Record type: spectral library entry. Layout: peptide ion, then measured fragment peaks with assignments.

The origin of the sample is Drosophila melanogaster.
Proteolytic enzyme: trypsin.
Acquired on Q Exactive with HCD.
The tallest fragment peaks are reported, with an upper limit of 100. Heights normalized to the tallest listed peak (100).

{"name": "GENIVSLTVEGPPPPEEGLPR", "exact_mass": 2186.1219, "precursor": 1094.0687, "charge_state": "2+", "mzs": [110.07,129.10,136.08,147.11,159.09,172.07,173.13,175.12,187.07,200.14,201.12,223.11,226.08,228.13,244.09,244.17,255.15,272.17,273.12,282.18,284.16,301.11,302.17,327.20,331.20,355.16,357.18,369.18,370.18,383.23,385.26,386.20,400.18,401.24,414.20,440.25,442.28,466.19,468.24,471.22,483.22,484.21,485.27,496.24,501.23,512.27,513.27,544.79,551.28,555.28,568.31,569.29,571.32,579.28,583.27,584.27,595.31,596.30,600.30,613.33,614.33,650.35,668.36,678.36,679.34,695.37,696.36,697.35,698.35,701.35,713.39,720.35,741.43,778.41,796.42,797.42,814.43,817.41,877.47,878.47,894.47,974.50,982.48,991.52,1054.53,1071.56,1088.57,1127.59,1128.58,1130.63,1145.59,1256.63,1274.64,1373.71,1474.75,1587.84,1656.84,1674.88,1773.93,1774.94], "intensities": [2,5,4,3,3,2,2,5,8,10,4,3,2,8,3,2,2,17,4,3,5,33,3,6,2,3,2,6,2,7,2,19,3,2,24,2,17,9,9,2,7,3,8,5,4,3,12,5,5,3,2,4,11,7,4,2,2,21,5,16,9,2,3,4,3,7,5,4,2,2,4,2,4,4,5,11,5,2,3,3,13,3,3,22,3,4,100,2,4,2,73,9,50,20,29,5,2,14,3,4], "annotation": ["","","","","","","int SL-28","y1","b2","int NI-28","int SL","","int EN-18","int NI","int EN","","y2-17","y2","a3","","int SLT-18","b3","int SLT","int NIV","","","int ENI","","","","y3","a4","","int VSLT","b4","","y4","","","","","","a5","b5-17","","","b5","y10(2+)","","","","","y5","","b6-17","","","","b6","","","","","y13-18(2+)","","b7-18","b7-17","","","","b7","","","","b8-18","y7","b8","","","y17-18(2+)","y8","y9-17","","y9","","y10-17","y10","y11-18","","","y11","y12-18","y12","y13","y14","y15","","y16","y17","y17+i"]}
Posterior probability: 0.99

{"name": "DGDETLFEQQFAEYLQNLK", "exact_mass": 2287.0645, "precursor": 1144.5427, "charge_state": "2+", "mzs": [101.07,102.06,120.08,129.10,130.09,136.08,147.11,159.09,173.06,183.11,185.09,187.14,197.13,200.14,201.12,213.09,215.14,231.10,233.17,240.10,245.08,254.11,257.12,260.20,270.07,270.15,277.12,280.16,288.08,302.10,326.17,328.11,337.15,339.17,346.12,355.16,356.19,357.18,357.22,368.16,373.17,374.24,385.13,389.13,399.11,401.16,403.14,417.12,426.19,442.19,458.20,482.15,484.20,484.29,485.19,485.27,488.23,498.21,500.16,502.30,511.22,515.22,518.17,531.26,533.23,541.24,559.25,568.22,585.25,586.25,595.23,613.24,615.38,631.26,644.25,715.30,733.31,757.32,760.31,778.32,778.44,781.85,790.85,907.50,920.40,978.53,1003.43,1125.60,1202.50,1203.52,1236.62,1237.64,1253.65,1316.59,1364.69,1381.71,1510.76,1511.76,1562.68,1657.82], "intensities": [14,13,37,19,13,48,32,32,30,18,19,22,15,18,17,28,24,15,14,19,31,24,16,22,14,29,23,15,73,14,20,25,17,15,19,35,24,17,15,17,20,70,19,17,25,13,15,34,17,17,17,33,15,28,16,48,55,19,100,65,13,25,56,30,16,42,73,20,19,23,19,73,69,41,28,15,16,20,19,16,75,14,14,48,15,70,28,61,17,16,25,16,31,14,33,28,37,38,13,40], "annotation": ["imm. Q","imm. E","imm. F","y1-18","y1-17","imm. Y","y1","","b2","","","int TL-28","int TL-18","","","int ET-18","int TL","int ET","","","int DE","","int QQ","y2","b3-18","","int FE","","b3","int GDE","","int DET-18","","","int DET","","int LQN","","","","","y3","","a4","b4-18","","int GDET","b4","","","","","","y4-18","","y4-17","","","b5-18","y4","int FAEY","","b5","","int FEQQ","","","","","","","b6-18","y5","b6","","","","","b7-18","b7","y6","","","","","y8","","y9","","","y10-17","","y10","","y11-17","y11","y12","y12+i","","y13"]}
Posterior probability: 0.99